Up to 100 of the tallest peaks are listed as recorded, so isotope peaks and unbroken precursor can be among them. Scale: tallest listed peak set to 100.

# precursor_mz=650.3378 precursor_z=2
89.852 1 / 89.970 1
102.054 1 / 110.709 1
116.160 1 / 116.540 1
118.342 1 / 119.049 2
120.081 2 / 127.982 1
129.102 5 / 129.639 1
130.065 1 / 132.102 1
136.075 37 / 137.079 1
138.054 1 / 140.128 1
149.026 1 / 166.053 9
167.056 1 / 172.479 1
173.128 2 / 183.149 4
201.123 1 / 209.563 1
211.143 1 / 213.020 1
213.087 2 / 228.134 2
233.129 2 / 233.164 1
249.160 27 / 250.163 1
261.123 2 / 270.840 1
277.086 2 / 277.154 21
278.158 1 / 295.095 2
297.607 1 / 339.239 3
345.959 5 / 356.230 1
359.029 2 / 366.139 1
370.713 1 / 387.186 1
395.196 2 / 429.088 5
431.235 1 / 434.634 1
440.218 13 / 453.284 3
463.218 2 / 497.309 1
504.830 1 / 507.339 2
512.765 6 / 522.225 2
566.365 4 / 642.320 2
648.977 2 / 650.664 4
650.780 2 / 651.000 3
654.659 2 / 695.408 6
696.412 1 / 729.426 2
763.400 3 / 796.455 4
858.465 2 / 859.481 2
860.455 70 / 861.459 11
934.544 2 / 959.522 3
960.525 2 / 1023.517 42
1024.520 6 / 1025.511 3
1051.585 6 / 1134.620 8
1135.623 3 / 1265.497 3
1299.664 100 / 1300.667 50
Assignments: 166.053 -> y1, 295.095 -> y2, 522.225 -> y4, 763.400 -> y6, 860.455 -> y7, 1023.517 -> y8, 277.154 -> b2, 440.218 -> b3, 1134.620 -> b9, 277.086 -> y2-H2O, 796.455 -> y7-CH4SO, 959.522 -> y8-CH4SO, 249.160 -> a2, 1299.664 -> prec, 183.149 -> internal PI-CO, 211.143 -> internal PI, 228.134 -> internal NL, 233.129 -> internal YP-CO, 261.123 -> internal YP, 339.239 -> internal PIK, 356.230 -> internal IKN, 453.284 -> internal PIKN, 566.365 -> internal PIKNL, 695.408 -> internal PIKNLE, 102.054 -> immonium E, 136.075 -> immonium Y, 137.079 -> immonium Y 13C, 167.056 -> y1 13C, 250.163 -> a2 13C, 278.158 -> b2 13C, 696.412 -> internal PIKNLE 13C, 861.459 -> y7 13C, 960.525 -> y8-CH4SO 13C, 1024.520 -> y8 13C, 1135.623 -> b9 13C, 1300.667 -> prec 13C
Ranking:
1) YLYPIKNLEM[Oxidation] [firm, 99%]
Elemental formula: C61H94N12O17S; Calculated mass: 1298.6581 Da; Error: +2.3 ppm; Explained intensity: 83%; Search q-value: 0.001; Source protein: Alpha-N-acetylgalactosaminidase (NAGA, P17050); Observed mass: 1298.661 Da; Residues whose order the peaks leave open: Y1-L2, I5-K6, N7-L8

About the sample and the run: Origin (species): Homo sapiens. Sample conditions: run type: fraction series; strain: SK-N-MC expressing HLA-A*02:01; material: cells; health: Ewing sarcoma; treatment: untreated; extract: HLA class I peptides (bb7.2 immunoprecipitation); fraction: 8. Peptides analyzed as is, no protease digest. Mass spectrometer: Orbitrap Fusion.